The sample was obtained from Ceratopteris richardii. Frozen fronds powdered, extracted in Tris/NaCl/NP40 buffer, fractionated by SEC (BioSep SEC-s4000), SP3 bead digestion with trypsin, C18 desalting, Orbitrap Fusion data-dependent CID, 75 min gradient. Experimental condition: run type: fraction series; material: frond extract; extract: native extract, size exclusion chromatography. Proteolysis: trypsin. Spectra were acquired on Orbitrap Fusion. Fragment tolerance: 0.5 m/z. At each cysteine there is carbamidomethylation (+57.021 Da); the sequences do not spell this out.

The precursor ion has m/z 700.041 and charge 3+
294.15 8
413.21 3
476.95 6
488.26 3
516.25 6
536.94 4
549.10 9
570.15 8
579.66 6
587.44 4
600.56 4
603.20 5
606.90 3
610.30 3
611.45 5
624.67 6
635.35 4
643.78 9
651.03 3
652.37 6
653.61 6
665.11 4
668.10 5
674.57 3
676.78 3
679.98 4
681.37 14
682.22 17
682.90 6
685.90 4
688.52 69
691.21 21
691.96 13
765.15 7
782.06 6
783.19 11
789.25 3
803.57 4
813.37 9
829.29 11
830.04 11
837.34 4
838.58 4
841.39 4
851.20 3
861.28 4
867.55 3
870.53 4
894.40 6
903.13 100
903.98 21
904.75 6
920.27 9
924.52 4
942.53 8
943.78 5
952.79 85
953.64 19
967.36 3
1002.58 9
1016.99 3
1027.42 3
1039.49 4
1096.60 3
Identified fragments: [(1002.58, "y9"), (643.78, "y11²⁺"), (765.15, "y13²⁺"), (829.29, "y14²⁺"), (903.13, "y15²⁺"), (952.79, "y16²⁺"), (294.15, "b3"), (1096.60, "b9"), (549.10, "b9²⁺"), (920.27, "b16²⁺"), (681.37, "b6-H2O or y17³⁺")]
Leading candidate: GHVFEEIQRPGTPLYNIK (prob. 0.99)
PTMs: none | Formula: C96H148N26O27 | Share of listed intensity explained: 41% | Cleavages seen: 7 of 17 | From protein: Tr-type G domain-containing protein (KP509_25G007600, A0A8T2RPT8) | Position in protein: 753-770 | Taxon: Ceratopteris richardii | Precursor neutral mass: 2097.101 Da | Residues the ladder does not order: G1-H2, E6-I7, Q8-R9, P10-N16, I17-K18